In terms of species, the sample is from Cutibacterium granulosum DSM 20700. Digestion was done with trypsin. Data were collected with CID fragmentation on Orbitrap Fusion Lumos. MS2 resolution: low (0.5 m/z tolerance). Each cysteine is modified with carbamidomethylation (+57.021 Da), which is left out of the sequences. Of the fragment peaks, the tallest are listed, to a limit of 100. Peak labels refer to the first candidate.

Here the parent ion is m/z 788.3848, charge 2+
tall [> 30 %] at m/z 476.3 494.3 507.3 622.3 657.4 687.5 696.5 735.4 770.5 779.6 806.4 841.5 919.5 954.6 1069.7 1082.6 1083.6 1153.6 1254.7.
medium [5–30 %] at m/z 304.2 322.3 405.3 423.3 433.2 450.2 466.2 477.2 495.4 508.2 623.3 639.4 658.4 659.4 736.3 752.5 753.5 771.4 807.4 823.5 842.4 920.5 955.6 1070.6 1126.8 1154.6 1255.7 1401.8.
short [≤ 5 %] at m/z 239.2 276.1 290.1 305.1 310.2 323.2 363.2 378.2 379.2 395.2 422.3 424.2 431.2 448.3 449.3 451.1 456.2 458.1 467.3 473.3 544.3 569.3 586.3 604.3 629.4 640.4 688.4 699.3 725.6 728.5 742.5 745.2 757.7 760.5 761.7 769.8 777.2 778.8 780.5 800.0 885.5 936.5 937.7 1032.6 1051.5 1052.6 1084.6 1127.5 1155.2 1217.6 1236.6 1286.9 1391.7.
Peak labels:
y3 +CDR	450.2
y4 +G	507.3
y5 +D	622.3
y6 +L	735.4
y7 +A	806.4
y8 +L	919.5
y9 +Y	1082.6
y10 +A	1153.6
y11 +T	1254.7
y12^2 +H	696.5
b3 +AIH	322.3
b4 +T	423.3
b5 +A	494.3
b6 +Y	657.4
b7 +L	770.5
b8 +A	841.5
b9 +L	954.6
b10 +D	1069.7
b11 +G	1126.8
b13 +CD	1401.8
y3-NH3	433.2
b3-H2O	304.2
b4-H2O	405.3
b5-H2O	476.3
b6-H2O	639.4
b7-H2O	752.5
b8-H2O	823.5
b9-H2O	936.5
a6	629.4
a7	742.5
p-H2O^2	779.6
b4 iso1	424.2
y3 iso1	451.1
b5-H2O iso1	477.2
b5 iso1	495.4
y4 iso1	508.2
y5 iso1	623.3
b6 iso1	658.4
y6 iso1	736.3
b7-H2O iso1	753.5
b7 iso1	771.4
y7 iso1	807.4
b8 iso1	842.4
y8 iso1	920.5
b9-H2O iso1	937.7
b9 iso1	955.6
b10 iso1	1070.6
y9 iso1	1083.6
y10 iso1	1154.6
y11 iso1	1255.7
Interpretation: AIHTAYLALDGCDR
Confidence: 0.99
Mods: only the fixed ones; Formula: C67H106N20O22S; Calculated monoisotopic mass: 1574.7511 Da; Precursor neutral mass: 1574.755 Da